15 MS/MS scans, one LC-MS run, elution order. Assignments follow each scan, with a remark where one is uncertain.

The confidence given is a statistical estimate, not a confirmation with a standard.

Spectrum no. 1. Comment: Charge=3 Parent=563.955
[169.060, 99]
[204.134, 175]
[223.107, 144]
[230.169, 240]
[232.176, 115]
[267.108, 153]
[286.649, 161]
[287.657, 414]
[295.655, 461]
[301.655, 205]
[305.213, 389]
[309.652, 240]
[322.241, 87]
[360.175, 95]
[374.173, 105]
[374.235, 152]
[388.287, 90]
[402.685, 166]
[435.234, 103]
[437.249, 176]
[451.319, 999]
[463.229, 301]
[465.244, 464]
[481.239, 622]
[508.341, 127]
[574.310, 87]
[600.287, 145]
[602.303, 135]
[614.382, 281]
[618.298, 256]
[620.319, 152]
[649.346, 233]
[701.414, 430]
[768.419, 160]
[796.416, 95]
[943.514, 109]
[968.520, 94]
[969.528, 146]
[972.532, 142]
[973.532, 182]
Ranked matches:
- [+304.2071]-C[+57.0215]H[+15.9949]EGGQSYK[+304.2071] (confidence 0.75)
Peak annotations:
- tag ion, 305.213
- b2^2, 309.652
- b3^2, 374.173
- b4^2, 402.685
- y5-NH3^2, 435.234
- a1, 437.249
- y1, 451.319
- b1, 465.244
- b2-H2O, 600.287
- y2, 614.382
- b2, 618.298
- y3, 701.414
- y6, 943.514

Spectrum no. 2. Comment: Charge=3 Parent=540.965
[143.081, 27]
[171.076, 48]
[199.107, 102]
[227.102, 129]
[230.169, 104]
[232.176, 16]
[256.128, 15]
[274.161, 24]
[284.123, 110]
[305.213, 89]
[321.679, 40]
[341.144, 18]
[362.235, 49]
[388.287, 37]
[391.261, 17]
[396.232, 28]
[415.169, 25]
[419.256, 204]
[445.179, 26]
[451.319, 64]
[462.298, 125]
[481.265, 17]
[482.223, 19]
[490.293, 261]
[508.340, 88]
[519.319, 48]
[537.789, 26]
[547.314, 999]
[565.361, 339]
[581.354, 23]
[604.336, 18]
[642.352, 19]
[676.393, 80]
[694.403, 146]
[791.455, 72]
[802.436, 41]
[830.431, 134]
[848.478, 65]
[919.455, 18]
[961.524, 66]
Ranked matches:
- [+304.2071]-GGAGP[+15.9949]P[+15.9949]GPEGGK[+304.2071] (confidence 0.90)
Peak annotations:
- GP[+15.9949]-CO internal, 143.081
- GP[+15.9949] internal, 171.076
- P[+15.9949]P[+15.9949]-CO internal, 199.107
- P[+15.9949]P[+15.9949] internal, 227.102
- GP[+15.9949]P[+15.9949] internal, 284.123
- tag ion, 305.213
- GP[+15.9949]P[+15.9949]G internal, 341.144
- b1, 362.235
- a2, 391.261
- y5^2, 396.232
- b2, 419.256
- y1, 451.319
- a3, 462.298
- y7^2, 481.265
- b3, 490.293
- y2, 508.340
- a4, 519.319
- y8^2, 537.789
- b4, 547.314
- y3, 565.361
- b5-H2O, 642.352
- y4-H2O, 676.393
- y4, 694.403
- y5, 791.455
- a7, 802.436
- b7, 830.431
- y6, 848.478
- y7, 961.524

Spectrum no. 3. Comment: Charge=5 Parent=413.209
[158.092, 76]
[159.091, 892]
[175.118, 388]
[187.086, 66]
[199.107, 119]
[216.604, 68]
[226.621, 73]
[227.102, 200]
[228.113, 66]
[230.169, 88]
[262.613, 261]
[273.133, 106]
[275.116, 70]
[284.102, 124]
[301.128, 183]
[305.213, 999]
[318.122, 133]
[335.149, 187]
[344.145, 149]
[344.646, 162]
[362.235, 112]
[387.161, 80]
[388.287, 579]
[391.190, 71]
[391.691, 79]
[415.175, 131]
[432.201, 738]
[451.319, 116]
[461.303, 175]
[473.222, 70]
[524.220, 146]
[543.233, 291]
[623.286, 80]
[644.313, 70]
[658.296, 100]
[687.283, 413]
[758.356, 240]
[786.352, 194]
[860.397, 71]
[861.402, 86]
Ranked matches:
- YHDRDVWK[+304.2071]PEPC[+57.0215]R (confidence 0.99)
Peak annotations:
- y1-NH3, 158.092
- immonium W, 159.091
- y1, 175.118
- PE-CO internal, 199.107
- y3^2, 216.604
- PE internal, 227.102
- a2, 273.133
- b2, 301.128
- tag ion, 305.213
- y2-NH3, 318.122
- y2, 335.149
- b5^2, 344.145
- DRD internal, 387.161
- y3-NH3, 415.175
- y3, 432.201
- HDRD internal, 524.220
- y4-H2O, 543.233
- y5, 658.296
- b5, 687.283
- a6, 758.356
- b6, 786.352

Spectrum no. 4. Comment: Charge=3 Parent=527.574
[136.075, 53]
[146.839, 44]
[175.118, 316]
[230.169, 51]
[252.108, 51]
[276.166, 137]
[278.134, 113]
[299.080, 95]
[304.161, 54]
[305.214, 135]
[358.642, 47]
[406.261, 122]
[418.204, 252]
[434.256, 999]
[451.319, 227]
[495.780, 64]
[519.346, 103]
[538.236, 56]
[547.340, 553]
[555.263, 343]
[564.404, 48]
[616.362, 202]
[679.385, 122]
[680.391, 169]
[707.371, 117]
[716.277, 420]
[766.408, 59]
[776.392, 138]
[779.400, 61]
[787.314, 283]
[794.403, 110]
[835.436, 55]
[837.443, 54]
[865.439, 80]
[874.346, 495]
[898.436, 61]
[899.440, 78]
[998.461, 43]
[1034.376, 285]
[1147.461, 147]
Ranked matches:
- [+304.2071]-ELC[+57.0215]SAC[+57.0215]HN[+0.9840]ER (confidence 0.30)
Peak annotations:
- y1, 175.118
- y2, 304.161
- tag ion, 305.214
- y5^2, 358.642
- a1, 406.261
- b1, 434.256
- a2, 519.346
- y4-H2O, 538.236
- b2, 547.340
- b3, 707.371
- y5, 716.277
- a4, 766.408
- b4-H2O, 776.392
- y6, 787.314
- b4, 794.403
- a5, 837.443
- b5, 865.439
- y7, 874.346
- y8, 1034.376
- y9, 1147.461

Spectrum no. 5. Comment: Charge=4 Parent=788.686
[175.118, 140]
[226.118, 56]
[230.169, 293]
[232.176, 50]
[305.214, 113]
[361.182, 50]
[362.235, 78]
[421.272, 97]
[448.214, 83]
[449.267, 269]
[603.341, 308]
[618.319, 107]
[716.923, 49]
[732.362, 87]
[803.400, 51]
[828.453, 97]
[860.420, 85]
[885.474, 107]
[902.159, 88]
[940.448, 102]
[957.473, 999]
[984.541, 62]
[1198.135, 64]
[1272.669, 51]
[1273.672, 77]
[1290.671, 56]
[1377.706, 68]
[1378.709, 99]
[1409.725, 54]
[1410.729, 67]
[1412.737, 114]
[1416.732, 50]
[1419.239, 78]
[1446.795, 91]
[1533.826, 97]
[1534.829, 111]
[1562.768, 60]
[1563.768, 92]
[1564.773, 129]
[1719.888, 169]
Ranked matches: unknown

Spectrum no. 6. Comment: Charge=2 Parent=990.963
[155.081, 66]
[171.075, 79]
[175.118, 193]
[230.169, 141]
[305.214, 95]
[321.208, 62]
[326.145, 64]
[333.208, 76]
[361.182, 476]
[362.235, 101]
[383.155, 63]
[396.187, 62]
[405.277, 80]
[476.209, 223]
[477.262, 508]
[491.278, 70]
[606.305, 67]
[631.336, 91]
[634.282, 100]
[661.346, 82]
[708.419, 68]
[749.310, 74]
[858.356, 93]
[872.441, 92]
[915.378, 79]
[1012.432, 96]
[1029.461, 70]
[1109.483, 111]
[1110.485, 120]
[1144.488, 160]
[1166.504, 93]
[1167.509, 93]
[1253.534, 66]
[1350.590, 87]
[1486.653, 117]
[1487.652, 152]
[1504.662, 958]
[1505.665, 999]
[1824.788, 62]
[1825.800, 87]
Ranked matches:
- [+304.2071]-GDPGPSGPPGPP[+15.9949]GDDGER (confidence 0.65)
Peak annotations:
- PG internal, 155.081
- P[+15.9949]G internal, 171.075
- y1, 175.118
- tag ion, 305.214
- y3, 361.182
- b1, 362.235
- PP[+15.9949]GD internal, 383.155
- PGPSG internal, 396.187
- y4, 476.209
- b2, 477.262
- b4, 631.336
- y8, 858.356
- b7, 872.441
- y9, 915.378
- y10, 1012.432
- y11, 1109.483
- y11 iso1, 1110.485
- y12, 1166.504
- y12 iso1, 1167.509
- y13, 1253.534
- y14, 1350.590
- y16-H2O, 1486.653
- y16-H2O iso1, 1487.652
- y16, 1504.662
- y16 iso1, 1505.665

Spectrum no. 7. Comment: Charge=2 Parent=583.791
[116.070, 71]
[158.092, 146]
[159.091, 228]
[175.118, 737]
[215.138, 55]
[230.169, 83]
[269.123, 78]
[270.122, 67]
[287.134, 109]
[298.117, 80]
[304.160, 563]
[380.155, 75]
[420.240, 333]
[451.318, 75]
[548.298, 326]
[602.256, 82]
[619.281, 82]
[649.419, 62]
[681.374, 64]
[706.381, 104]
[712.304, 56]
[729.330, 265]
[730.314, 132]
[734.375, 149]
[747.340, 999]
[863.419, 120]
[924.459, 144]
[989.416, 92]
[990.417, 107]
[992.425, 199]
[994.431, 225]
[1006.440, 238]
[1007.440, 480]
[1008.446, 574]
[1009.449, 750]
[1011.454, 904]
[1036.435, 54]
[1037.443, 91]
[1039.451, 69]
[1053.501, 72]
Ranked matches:
- [+304.2071]-GGWEEER (confidence 0.50)
Peak annotations:
- y1-NH3, 158.092
- immonium W, 159.091
- y1, 175.118
- y2-NH3, 287.134
- y2, 304.160
- a4, 706.381
- y5-H2O, 730.314
- b4, 734.375
- b5, 863.419

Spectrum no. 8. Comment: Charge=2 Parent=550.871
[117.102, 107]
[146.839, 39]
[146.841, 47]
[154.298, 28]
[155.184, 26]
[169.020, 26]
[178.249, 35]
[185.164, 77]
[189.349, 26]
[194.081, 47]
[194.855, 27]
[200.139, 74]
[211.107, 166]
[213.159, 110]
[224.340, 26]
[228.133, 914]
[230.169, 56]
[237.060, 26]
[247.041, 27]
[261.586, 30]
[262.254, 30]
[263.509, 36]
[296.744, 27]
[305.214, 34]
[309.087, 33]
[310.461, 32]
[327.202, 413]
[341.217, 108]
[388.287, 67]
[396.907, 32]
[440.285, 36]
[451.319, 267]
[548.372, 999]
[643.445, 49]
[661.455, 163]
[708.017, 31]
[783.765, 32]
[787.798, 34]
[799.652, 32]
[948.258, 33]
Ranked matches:
- VQVILPK[+304.2071] (confidence 0.95)
Peak annotations:
- VI-CO internal, 185.164
- a2, 200.139
- b2-NH3, 211.107
- VI internal, 213.159
- b2, 228.133
- tag ion, 305.214
- b3, 327.202
- QVI internal, 341.217
- b4, 440.285
- y1, 451.319
- y2, 548.372
- y3-H2O, 643.445
- y3, 661.455

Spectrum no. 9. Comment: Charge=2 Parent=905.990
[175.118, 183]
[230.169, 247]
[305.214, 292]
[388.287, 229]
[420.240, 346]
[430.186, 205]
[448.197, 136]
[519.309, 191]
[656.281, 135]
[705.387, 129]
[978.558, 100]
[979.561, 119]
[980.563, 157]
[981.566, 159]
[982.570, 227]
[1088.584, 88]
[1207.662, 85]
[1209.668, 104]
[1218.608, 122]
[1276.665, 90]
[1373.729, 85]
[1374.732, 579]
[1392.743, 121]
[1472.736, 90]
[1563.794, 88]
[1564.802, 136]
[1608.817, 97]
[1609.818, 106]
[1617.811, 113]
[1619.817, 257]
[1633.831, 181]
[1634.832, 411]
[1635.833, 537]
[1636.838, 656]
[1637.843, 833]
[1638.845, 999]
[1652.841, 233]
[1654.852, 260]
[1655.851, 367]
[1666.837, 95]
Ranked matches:
- [+304.2071]-DVWK[+304.2071]PEP[+15.9949]C[+57.0215]R (confidence 0.55)
Peak annotations:
- y1, 175.118
- tag ion, 305.214
- b1, 420.240
- y3-H2O, 430.186
- y3, 448.197
- b2, 519.309
- y5-H2O, 656.281
- b3, 705.387
- y6-H2O, 1088.584
- y8-H2O, 1373.729

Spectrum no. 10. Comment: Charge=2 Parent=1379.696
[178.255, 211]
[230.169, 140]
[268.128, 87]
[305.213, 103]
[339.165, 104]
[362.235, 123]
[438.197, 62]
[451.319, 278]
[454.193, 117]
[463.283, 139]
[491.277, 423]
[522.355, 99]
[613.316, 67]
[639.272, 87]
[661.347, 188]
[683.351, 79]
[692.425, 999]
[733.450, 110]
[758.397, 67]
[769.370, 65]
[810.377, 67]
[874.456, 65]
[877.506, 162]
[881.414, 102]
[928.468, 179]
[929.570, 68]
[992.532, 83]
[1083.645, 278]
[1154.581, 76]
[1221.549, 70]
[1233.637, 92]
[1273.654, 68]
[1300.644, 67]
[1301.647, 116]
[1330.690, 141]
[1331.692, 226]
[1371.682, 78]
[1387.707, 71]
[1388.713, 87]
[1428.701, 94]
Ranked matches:
- [+304.2071]-GEP[+15.9949]GPP[+15.9949]GPAGFAGPP[+15.9949]GADGQP[+15.9949]GAK[+304.2071] (confidence 0.70)
Peak annotations:
- P[+15.9949]GP internal, 268.128
- tag ion, 305.213
- P[+15.9949]GPA internal, 339.165
- b1, 362.235
- P[+15.9949]GPP[+15.9949]G internal, 438.197
- y1, 451.319
- PP[+15.9949]GAD internal, 454.193
- a2, 463.283
- b2, 491.277
- y2, 522.355
- b4, 661.347
- y4, 692.425
- b5, 758.397
- y6, 877.506
- b7, 928.468
- y7, 992.532
- y10, 1233.637
- b11, 1300.644
- y11, 1330.690
- y11 iso1, 1331.692
- b12, 1371.682
- y12, 1387.707
- y12 iso1, 1388.713
- b13, 1428.701

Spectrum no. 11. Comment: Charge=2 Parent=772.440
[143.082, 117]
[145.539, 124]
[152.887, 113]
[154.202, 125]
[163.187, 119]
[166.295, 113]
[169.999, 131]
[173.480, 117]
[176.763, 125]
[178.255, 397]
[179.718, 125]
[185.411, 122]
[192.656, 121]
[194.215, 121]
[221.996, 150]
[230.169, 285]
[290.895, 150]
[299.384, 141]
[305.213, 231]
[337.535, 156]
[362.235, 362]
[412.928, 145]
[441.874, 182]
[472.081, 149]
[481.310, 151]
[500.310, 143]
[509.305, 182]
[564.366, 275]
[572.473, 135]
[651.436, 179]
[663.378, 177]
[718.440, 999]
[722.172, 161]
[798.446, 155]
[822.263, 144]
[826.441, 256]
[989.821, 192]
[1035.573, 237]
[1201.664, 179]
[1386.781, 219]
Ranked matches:
- [+304.2071]-GFPGYPGP[+15.9949]K[+304.2071] (confidence 0.50)
- [+304.2071]-GFPGYP[+15.9949]GPK[+304.2071] (confidence 0.15)
The site of the modification is ambiguous.
Peak annotations, assuming the first:
- tag ion, 305.213
- b1, 362.235
- a2, 481.310
- b2, 509.305
- y2, 564.366
- b4, 663.378
- y4, 718.440
- a5, 798.446
- b5, 826.441
- y7, 1035.573

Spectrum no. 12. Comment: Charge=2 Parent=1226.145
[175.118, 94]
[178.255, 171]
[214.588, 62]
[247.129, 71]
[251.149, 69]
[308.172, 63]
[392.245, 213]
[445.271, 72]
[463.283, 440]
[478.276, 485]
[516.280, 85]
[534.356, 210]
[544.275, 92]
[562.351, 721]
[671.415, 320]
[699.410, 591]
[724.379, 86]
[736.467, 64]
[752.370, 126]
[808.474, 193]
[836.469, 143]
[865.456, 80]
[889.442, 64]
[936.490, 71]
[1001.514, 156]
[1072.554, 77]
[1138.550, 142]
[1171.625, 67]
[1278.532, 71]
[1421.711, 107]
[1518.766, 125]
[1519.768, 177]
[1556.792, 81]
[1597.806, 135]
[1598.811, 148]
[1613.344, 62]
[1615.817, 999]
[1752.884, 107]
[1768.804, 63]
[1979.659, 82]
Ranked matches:
- [+304.2071]-SAVHHPPSYVAHLASDFGVR (confidence 0.99)
Peak annotations:
- y1, 175.118
- HL internal, 251.149
- AVH internal, 308.172
- b1, 392.245
- b2-H2O, 445.271
- b2, 463.283
- y4, 478.276
- a3, 534.356
- PPSYV internal, 544.275
- b3, 562.351
- a4, 671.415
- b4, 699.410
- a5, 808.474
- b5, 836.469
- y9, 1001.514
- y10, 1072.554
- y11, 1171.625
- y13, 1421.711
- y14, 1518.766
- y14 iso1, 1519.768
- y15-H2O, 1597.806
- y15-H2O iso1, 1598.811
- y15, 1615.817
- y16, 1752.884

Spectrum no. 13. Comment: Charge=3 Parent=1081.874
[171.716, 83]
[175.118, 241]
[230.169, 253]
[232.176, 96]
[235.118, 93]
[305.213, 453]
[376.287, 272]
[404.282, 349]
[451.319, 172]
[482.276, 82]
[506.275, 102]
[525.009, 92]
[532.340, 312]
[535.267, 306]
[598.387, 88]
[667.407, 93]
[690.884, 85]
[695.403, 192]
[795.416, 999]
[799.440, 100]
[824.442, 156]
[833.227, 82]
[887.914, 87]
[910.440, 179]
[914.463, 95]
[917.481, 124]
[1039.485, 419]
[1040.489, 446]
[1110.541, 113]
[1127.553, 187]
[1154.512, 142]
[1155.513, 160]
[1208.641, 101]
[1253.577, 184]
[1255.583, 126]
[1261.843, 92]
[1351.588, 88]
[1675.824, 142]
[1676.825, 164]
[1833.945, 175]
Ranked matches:
- [+304.2071]-VQYESSEPADFK[+304.2071]VDEDGMVYAVR with an M+1 precursor (confidence 0.99)
Peak annotations:
- y1, 175.118
- tag ion, 305.213
- a1, 376.287
- b1, 404.282
- b2, 532.340
- a3, 667.407
- b3, 695.403
- y7, 795.416
- b4, 824.442
- y8, 910.440
- y9, 1039.485
- y9 iso1, 1040.489
- b7, 1127.553
- y10, 1154.512
- y10 iso1, 1155.513
- y11, 1253.577

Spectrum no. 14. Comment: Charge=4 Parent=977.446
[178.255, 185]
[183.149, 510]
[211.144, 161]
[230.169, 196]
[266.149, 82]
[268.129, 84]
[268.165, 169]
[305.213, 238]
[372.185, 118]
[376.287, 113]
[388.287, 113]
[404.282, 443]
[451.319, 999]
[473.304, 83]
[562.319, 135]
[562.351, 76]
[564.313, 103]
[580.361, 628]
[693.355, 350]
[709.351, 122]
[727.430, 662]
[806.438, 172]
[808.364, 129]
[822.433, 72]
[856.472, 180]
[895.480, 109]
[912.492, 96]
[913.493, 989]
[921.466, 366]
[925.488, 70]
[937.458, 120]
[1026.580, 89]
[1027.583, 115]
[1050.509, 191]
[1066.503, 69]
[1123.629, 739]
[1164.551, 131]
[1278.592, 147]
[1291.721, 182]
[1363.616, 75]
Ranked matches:
- [+304.2071]-C[+57.0215]ELDENNTPMC[+57.0215]VC[+57.0215]QDPTSC[+57.0215]PAPIGEFEK[+304.2071] (confidence 0.90)
Peak annotations:
- PI-CO internal, 183.149
- PI internal, 211.144
- PAP internal, 266.149
- PIG internal, 268.165
- tag ion, 305.213
- y1, 451.319
- y7^2, 562.319
- y2-H2O, 562.351
- y2, 580.361
- y3, 727.430
- y4, 856.472
- y5-H2O, 895.480
- y5, 913.493
- y6, 1026.580
- y6 iso1, 1027.583
- y7, 1123.629
- y9, 1291.721

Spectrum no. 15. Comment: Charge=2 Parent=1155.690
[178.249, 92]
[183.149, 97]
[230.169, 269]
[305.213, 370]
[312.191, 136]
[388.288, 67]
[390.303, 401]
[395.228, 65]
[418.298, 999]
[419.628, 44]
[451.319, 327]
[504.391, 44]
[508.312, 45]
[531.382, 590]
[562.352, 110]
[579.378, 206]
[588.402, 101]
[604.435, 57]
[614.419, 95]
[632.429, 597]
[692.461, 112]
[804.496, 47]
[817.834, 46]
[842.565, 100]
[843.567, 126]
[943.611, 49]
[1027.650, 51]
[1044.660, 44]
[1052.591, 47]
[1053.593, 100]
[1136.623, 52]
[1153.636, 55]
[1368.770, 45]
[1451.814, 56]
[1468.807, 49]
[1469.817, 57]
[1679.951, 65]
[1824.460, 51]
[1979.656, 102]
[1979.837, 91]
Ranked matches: none found

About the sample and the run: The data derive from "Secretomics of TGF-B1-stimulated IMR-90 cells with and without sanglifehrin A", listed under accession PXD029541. Sample organism: Homo sapiens. The study asks whether the natural product sanglifehrin A, which targets the collagen chaperone cyclophilin B, reduces collagen secretion by activated myofibroblasts. The secreted proteins of TGF-beta1-stimulated IMR-90 lung fibroblasts, with and without sanglifehrin A, were profiled by TMT-labelled quantitative proteomics. Each run holds a fraction of one multiplexed pool. The digesting enzyme was trypsin.